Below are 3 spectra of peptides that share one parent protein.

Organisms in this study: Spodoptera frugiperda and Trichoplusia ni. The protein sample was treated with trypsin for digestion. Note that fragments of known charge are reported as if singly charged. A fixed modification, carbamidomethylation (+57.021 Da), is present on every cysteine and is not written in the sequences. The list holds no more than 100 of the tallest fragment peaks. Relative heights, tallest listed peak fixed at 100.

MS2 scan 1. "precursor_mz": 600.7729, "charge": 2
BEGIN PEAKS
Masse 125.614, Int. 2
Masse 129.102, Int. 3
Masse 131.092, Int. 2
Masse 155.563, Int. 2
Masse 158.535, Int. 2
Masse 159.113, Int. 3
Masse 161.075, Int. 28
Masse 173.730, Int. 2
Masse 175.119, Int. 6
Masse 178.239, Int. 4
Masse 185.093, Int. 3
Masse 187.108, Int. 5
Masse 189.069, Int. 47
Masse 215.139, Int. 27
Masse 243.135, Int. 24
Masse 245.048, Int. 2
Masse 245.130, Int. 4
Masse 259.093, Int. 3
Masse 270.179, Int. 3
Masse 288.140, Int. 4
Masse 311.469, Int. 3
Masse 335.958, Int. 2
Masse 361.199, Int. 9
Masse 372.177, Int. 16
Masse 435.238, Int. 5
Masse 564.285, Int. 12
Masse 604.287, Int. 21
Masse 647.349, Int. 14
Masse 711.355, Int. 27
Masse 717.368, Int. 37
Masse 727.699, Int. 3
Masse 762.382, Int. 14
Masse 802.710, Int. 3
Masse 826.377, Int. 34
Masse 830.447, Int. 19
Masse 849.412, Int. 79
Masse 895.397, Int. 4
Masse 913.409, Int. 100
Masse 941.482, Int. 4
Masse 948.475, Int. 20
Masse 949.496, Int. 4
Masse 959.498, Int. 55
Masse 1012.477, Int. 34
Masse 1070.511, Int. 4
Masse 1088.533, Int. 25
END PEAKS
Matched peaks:
159.113	int(VS-28)
161.075	a2
175.119	y1
187.108	int(VS)
189.069	b2
288.140	b3
435.238	y3
564.285	y4
647.349	y5-64
711.355	y5
762.382	y6-64
826.377	y6
849.412	y7-64
895.397	y7-18
913.409	y7
948.475	y8-64
1012.477	y8
Candidate: GMVSDFEM[+15.9949]LR
Chance of being right: 0.99
Also possible: none

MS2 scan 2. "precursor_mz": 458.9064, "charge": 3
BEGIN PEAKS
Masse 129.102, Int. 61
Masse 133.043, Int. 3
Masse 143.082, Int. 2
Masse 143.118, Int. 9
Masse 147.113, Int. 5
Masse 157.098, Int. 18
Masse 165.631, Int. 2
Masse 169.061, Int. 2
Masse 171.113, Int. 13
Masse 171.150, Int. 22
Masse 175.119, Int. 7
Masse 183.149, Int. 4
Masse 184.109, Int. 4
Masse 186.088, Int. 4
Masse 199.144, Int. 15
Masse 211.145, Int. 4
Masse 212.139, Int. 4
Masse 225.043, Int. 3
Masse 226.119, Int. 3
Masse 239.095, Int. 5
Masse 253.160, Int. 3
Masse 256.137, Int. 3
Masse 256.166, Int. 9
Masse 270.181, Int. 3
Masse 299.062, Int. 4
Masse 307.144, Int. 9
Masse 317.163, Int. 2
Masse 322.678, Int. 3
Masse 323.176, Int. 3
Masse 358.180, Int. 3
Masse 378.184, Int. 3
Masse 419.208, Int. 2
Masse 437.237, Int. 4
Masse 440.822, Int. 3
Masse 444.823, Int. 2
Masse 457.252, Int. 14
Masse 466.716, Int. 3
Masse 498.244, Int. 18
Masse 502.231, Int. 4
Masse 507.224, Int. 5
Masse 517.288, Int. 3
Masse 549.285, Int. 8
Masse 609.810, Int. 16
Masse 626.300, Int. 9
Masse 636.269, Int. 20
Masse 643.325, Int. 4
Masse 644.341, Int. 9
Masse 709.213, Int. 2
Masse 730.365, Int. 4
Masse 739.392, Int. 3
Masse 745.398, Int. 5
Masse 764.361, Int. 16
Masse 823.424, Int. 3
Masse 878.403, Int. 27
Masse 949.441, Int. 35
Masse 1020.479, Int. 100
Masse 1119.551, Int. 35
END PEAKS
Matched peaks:
129.102	a2
133.043	immonium C(cam)
143.082	int(AA)
143.118	int(VA-28)
147.113	y1
157.098	b2
171.113	int(VA)
171.150	int(VV-28)
186.088	int(AN)
199.144	int(VV)
256.166	b3
270.181	int(VVA)
307.144	y2
378.184	y3
466.716	y8-17(2+)
502.231	y9-17(2+)
507.224	y4
609.810	y11(2+)
636.269	y5
764.361	y6
878.403	y7
949.441	y8
1020.479	y9
1119.551	y10
Candidate: GVVVAANKEEACK
Chance of being right: 0.99
Also possible: none

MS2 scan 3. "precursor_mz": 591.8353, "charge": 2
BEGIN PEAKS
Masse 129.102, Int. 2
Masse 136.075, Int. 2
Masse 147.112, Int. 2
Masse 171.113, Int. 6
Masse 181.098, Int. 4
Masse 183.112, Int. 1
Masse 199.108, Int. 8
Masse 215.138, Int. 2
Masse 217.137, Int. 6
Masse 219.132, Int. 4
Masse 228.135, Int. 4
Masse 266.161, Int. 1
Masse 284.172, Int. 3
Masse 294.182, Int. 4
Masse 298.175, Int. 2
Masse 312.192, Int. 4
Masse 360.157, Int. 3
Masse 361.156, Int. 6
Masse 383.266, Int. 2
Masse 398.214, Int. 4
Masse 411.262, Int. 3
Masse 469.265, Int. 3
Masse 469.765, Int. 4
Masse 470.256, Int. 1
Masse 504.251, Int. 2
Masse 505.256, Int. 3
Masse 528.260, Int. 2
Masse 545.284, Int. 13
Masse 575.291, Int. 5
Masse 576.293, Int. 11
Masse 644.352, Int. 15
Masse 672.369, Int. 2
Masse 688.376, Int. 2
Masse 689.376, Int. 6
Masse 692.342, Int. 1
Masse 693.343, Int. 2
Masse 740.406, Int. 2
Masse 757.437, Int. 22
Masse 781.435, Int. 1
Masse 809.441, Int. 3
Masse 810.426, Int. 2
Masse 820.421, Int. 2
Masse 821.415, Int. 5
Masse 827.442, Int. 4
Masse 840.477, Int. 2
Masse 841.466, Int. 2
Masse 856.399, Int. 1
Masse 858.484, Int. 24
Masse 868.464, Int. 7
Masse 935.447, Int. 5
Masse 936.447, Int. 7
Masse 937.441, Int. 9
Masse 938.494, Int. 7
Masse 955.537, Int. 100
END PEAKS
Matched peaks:
129.102	y1-18
147.112	y1
171.113	int(PT-28)
181.098	int(PT-18)
199.108	int(PT)
215.138	int(TL)
228.135	b3
266.161	y2-18
284.172	y2
294.182	int(PTL-18)
298.175	int(VPT)
312.192	int(PTL)
398.214	y3
411.262	int(VPTL)
469.265	y8-18(2+)
528.260	y4-17
545.284	y4
644.352	y5
672.369	int(PTLVFN)
740.406	y6-17
757.437	y6
840.477	y7-18
858.484	y7
955.537	y8
Candidate: AGVPTLVFNHK
Chance of being right: 0.99
Also possible: none

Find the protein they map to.
Trifunctional purine biosynthetic protein adenosine-3 (LOC113499068, A0A7E5W3W1, Trichoplusia ni).

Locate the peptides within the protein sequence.
GVVVAANKEEACK (158-170), GMVSDFEMLR (722-731), AGVPTLVFNHK (1222-1232).

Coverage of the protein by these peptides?
Coverage: 34 of 1374 residues, 2%.